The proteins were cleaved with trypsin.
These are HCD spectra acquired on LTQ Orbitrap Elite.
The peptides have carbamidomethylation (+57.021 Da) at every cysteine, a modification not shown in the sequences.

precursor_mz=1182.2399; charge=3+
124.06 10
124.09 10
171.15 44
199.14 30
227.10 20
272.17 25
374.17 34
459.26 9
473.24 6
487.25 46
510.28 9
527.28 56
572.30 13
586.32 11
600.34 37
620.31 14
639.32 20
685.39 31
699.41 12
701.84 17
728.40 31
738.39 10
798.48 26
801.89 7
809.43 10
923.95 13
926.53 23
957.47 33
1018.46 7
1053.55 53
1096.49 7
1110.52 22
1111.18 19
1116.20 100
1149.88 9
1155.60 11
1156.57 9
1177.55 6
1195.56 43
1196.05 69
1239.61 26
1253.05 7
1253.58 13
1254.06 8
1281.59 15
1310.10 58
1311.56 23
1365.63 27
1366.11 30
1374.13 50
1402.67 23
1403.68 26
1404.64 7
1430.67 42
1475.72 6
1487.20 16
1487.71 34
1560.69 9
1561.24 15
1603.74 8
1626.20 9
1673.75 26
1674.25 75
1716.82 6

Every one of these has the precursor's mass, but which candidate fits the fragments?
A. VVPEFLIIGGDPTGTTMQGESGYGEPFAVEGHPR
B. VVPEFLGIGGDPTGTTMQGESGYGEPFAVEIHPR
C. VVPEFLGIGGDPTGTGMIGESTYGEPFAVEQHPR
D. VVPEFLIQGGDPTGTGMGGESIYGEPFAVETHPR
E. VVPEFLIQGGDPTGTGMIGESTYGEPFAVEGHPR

It's D: VVPEFLIQGGDPTGTGMGGESIYGEPFAVETHPR.

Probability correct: 99%
Assignments:
y32+++ 1116.20
y23++ M+1 1196.05
y26++ 1310.10
y9++ 527.28
y9 1053.55
y27++ 1374.13
int(PEFL) 487.25
a2 171.15
y23++ 1195.56
y28++ 1430.67
int(PEFLI) 600.34
int(PEF) 374.17
y29++ M+1 1487.71
int(PEFLIQ) 728.40
b6 685.39
b2 199.14
y27-NH3++ 1365.63
y12 M+1 1403.68
y11 1239.61
b7 798.48
y2 272.17
y12 1402.67
b8 926.53
y5 639.32
int(PE) 227.10
y12++ 701.84
y29++ 1487.20
y25++ 1281.59
y11++ 620.31
b5 572.30
b11 1155.60
y6 738.39
y7 809.43
y4 510.28
y21++ 1096.49
y14++ 801.89
y24++ 1253.05
int(VPEF) 473.24